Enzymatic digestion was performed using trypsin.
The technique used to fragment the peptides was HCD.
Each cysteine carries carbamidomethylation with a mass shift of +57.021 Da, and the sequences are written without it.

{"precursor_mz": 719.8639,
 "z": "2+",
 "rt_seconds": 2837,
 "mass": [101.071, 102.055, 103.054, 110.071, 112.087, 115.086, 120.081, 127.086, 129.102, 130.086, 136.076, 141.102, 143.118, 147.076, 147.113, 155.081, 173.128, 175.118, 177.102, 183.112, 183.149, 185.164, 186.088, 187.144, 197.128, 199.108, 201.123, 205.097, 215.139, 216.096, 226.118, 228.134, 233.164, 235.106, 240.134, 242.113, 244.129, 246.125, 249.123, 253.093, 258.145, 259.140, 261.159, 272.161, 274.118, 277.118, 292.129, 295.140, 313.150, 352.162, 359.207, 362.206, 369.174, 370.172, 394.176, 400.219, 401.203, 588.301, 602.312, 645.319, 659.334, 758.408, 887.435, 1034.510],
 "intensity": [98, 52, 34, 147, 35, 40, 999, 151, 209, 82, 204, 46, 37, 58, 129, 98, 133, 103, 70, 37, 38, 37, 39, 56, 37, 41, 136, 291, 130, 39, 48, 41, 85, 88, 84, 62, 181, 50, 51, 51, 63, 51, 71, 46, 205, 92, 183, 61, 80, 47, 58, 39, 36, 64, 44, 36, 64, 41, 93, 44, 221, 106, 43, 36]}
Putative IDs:
1. FGSLFEVGPSQE(me)K (confidence 85%)
2. another sequence or form (confidence 15%)
Elemental formula: C66H99N15O21; Error: -0.5 ppm; Share of listed intensity explained: 68%; Order not shown by the fragments: F1-G2, F5-E6, P9-E12
Fragment annotation: imm Q (101.071); imm E (102.055); imm F (120.081); int. GP-28 (127.086); y1-18 (129.102); y1-17 (130.086); y1 (147.113); int. GP (155.081); int. SL-28 (173.128); a2 (177.102); int. SL-18 (183.112); int. SL (201.123); b2 (205.097); int. SQ (216.096); int. LF-28 (233.164); int. GSL-18 (240.134); int. GPS (242.113); int. FE-28 (249.123); int. GSL (258.145); int. LF (261.159); y2-18 (272.161); b3-18 (274.118); int. FE (277.118); b3 (292.129); int. PSQ-18 (295.140); int. PSQ (313.150); int. GPSQ (370.172); y3-18 (400.219); y3-17 (401.203); y5 (602.312); y6 (659.334); y7 (758.408); y9 (1034.510)